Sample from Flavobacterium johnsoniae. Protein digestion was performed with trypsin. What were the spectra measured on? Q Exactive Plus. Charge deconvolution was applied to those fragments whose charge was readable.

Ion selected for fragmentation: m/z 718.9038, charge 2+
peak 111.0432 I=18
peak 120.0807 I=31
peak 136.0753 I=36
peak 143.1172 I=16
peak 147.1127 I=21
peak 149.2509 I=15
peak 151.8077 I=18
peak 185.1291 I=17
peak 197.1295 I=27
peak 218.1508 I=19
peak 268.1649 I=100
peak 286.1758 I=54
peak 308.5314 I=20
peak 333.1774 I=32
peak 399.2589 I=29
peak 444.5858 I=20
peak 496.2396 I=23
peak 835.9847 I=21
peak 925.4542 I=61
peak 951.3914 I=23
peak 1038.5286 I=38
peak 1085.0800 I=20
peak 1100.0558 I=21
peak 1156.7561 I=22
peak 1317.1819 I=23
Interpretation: ITALLSGSVVYN[+0.9840]AK
Probability: 99%
Modified residues: deamidation on N12; Precursor mass error: +0.6 ppm; Bonds covered: 7 of 13; Protein's organism: Flavobacterium johnsoniae; Neutral mass: 1435.793 Da
Fragment assignments: 136.0753 -> Y immonium | 147.1127 -> y1 | 185.1291 -> int. AL | 197.1295 -> b2-H2O | 218.1508 -> y2 | 268.1649 -> b3-H2O | 286.1758 -> b3 | 333.1774 -> y3 | 399.2589 -> b4 | 496.2396 -> y4 | 925.4542 -> y9